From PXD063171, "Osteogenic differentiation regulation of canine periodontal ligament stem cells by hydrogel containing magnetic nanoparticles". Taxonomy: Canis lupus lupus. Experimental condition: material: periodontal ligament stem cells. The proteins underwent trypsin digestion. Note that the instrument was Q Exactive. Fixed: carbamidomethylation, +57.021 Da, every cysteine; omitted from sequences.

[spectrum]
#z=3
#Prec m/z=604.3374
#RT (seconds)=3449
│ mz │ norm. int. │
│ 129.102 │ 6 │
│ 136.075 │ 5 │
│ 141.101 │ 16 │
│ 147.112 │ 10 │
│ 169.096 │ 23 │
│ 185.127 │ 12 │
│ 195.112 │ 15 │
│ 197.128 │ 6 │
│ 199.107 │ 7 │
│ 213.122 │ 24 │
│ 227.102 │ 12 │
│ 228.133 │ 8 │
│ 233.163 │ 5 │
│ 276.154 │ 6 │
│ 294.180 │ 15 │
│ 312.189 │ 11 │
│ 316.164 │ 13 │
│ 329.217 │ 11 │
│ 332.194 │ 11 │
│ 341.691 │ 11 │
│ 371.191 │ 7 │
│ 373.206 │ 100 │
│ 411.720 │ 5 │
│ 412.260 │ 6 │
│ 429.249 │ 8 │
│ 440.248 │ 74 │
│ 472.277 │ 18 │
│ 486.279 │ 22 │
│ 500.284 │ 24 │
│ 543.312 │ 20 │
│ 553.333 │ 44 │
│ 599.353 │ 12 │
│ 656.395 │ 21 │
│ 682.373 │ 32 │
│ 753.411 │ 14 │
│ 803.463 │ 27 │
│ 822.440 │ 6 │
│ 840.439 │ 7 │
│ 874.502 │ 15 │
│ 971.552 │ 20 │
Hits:
- [Delta:H(2)C(2)]-VSVQLEASPAFLAVPEK	90%
Monoisotopic mass: 1809.9877 Da; Precursor error: +1.5 ppm; Explained intensity: 93%; Backbone bonds with an ion: 15 of 16; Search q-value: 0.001; Protein match: Alpha-2-macroglobulin (A2M, Q7SIH1); Location: 826-842
Fragment ions: 147.112: y1, 276.154: y2, 373.206: y3, 472.277: y4, 543.312: y5, 656.395: y6, 803.463: y7, 874.502: y8, 971.552: y9, 486.279: y9++, 213.122: b2, 312.189: b3, 440.248: b4, 553.333: b5, 682.373: b6, 753.411: b7, 840.439: b8, 129.102: y1-H2O, 195.112: b2-H2O, 294.180: b3-H2O, 185.127: a2, 141.101: int PA-CO, 169.096: int PA, 197.128: int VP, 199.107: int PE-CO, 227.102: int PE, 228.133: int VQ, 316.164: int PAF, 332.194: int AFL, 371.191: int QLE, 429.249: int PAFL, 500.284: int PAFLA, 599.353: int PAFLAV